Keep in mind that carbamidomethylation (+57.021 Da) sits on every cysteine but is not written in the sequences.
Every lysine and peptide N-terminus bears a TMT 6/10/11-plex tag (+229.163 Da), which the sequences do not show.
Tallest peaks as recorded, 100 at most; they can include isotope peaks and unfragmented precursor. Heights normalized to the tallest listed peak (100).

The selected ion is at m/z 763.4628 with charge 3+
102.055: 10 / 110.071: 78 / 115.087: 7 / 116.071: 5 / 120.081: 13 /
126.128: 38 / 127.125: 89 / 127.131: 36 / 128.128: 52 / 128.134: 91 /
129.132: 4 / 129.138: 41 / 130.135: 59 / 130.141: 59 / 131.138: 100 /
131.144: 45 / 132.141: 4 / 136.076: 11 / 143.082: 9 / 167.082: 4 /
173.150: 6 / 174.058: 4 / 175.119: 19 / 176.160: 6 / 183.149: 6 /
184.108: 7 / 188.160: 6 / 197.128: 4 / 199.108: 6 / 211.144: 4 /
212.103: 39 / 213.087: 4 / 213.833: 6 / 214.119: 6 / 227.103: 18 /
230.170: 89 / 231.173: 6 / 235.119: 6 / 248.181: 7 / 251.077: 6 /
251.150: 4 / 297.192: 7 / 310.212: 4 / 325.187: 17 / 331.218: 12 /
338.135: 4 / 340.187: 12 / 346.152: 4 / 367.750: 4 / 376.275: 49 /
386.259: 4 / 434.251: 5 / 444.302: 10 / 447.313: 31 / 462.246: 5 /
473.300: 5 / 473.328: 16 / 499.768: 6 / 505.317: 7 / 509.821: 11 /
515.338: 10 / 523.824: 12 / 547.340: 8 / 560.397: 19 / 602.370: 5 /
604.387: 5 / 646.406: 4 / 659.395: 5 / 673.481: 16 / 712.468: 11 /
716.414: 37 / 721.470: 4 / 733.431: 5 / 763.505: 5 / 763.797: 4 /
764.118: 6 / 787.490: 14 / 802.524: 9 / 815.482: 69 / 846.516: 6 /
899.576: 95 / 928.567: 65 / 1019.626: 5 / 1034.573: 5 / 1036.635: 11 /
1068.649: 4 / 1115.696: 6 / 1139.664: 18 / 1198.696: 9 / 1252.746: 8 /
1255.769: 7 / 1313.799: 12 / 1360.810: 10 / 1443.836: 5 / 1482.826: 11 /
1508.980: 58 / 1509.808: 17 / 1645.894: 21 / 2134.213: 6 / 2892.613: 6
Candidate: TIASGGVLPNIHPELLAK, 99%
Theoretical neutral mass: 2287.3669 Da; Precursor error: -0.2 ppm; Backbone bonds with an ion: 16 of 17; Protein: Core histone macro-H2A.1 (MACROH2A1, O75367); Organism: Homo sapiens; Measured neutral mass: 2287.367 Da; Peptide ends: one end was not made by the enzyme; Order not shown by the fragments: P9-N10
Peak labels:
* 376.275 = y1
* 447.313 = y2
* 560.397 = y3
* 673.481 = y4
* 802.524 = y5
* 899.576 = y6
* 1036.635 = y7
* 1360.810 = y10
* 331.218 = b1
* 444.302 = b2
* 515.338 = b3
* 602.370 = b4
* 659.395 = b5
* 716.414 = b6
* 815.482 = b7
* 928.567 = b8
* 1139.664 = b10
* 1252.746 = b11
* 509.821 = y7-H2O++
* 787.490 = a7
* 183.149 = internal LP-CO
* 184.108 = internal PN-CO
* 199.108 = internal PE-CO
* 211.144 = internal LP
* 212.103 = internal PN
* 214.119 = internal GGV
* 227.103 = internal PE
* 235.119 = internal HP
* 251.150 = internal IH
* 310.212 = internal VLP
* 325.187 = internal LPN
* 340.187 = internal PEL
* 462.246 = internal PNIH
* 102.055 = immonium E
* 110.071 = immonium H
* 230.170 = whole tag
* 126.128 = reporter
* 127.125 = reporter
* 127.131 = reporter
* 128.128 = reporter
* 128.134 = reporter
* 129.132 = reporter
* 129.138 = reporter
* 130.135 = reporter
* 130.141 = reporter
* 131.138 = reporter
* 131.144 = reporter
* 132.141 = reporter isotope
* 231.173 = whole tag isotope

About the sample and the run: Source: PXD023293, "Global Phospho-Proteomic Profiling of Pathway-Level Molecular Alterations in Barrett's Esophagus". The sample was taken from Homo sapiens. Biopsies lysed in 8 M urea, homogenized, reduced/alkylated, trypsin digested, TMT-11plex labelled and pooled; offline reverse-phase fractionation (discovery cohort); TiO2 phosphopeptide enrichment; Easy nLC 1200 nanoflow LC on Q Exactive HF-X, HCD; MaxQuant search. Recorded for this sample: material: esophageal biopsy; multiplexed: Barrett's esophagus, paired adjacent normal and non-Barrett's control biopsies. Digestion was done with trypsin. Mass spectrometer used: Q Exactive HF-X. Fragment m/z values are singly charged equivalents where a charge could be assigned, and as recorded otherwise.